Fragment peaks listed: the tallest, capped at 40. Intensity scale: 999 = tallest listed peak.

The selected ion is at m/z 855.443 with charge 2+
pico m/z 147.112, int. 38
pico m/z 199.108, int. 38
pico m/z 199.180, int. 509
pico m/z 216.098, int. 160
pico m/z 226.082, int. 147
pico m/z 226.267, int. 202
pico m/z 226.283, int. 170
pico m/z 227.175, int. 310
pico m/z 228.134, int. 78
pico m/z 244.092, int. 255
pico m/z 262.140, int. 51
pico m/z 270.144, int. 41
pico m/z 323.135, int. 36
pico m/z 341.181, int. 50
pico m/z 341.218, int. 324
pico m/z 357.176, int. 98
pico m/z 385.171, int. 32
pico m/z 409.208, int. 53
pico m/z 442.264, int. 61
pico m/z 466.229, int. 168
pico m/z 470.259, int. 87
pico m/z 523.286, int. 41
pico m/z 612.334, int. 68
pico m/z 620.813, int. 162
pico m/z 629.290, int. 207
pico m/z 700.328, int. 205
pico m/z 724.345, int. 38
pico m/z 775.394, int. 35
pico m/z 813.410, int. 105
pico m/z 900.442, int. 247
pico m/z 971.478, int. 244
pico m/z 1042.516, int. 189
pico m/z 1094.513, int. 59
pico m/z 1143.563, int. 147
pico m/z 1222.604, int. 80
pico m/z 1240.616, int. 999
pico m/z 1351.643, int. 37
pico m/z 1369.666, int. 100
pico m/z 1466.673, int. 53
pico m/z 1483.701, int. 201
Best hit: IINEPTAASLAYGFDK
Reliability: very strong, 99%
Could also be: none
Intensity explained: 89%
Bonds covered: 14 of 15
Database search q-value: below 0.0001
Precursor neutral mass: 1708.871 Da
Order taken from the database: none
Annotation: 147.112 (y1) | 262.140 (y2) | 409.208 (y3) | 466.229 (y4) | 629.290 (y5) | 700.328 (y6) | 813.410 (y7) | 900.442 (y8) | 971.478 (y9) | 1042.516 (y10) | 1143.563 (y11) | 1240.616 (y12) | 620.813 (y12^2) | 1369.666 (y13) | 1483.701 (y14) | 227.175 (b2) | 341.218 (b3) | 470.259 (b4) | 1222.604 (y12-H2O) | 1351.643 (y13-H2O) | 1466.673 (y14-NH3) | 199.180 (a2) | 442.264 (a4) | 199.108 (int. PT) | 216.098 (int. NE-CO) | 226.082 (int. NE-H2O) | 228.134 (int. IN) | 244.092 (int. NE) | 270.144 (int. PTA) | 341.181 (int. PTAA) | 357.176 (int. INE)

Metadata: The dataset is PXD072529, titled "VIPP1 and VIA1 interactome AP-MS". The study's record names Synechocystis sp. PCC 6803 and Chlamydomonas reinhardtii. Protease: trypsin. Fragmentation method: HCD.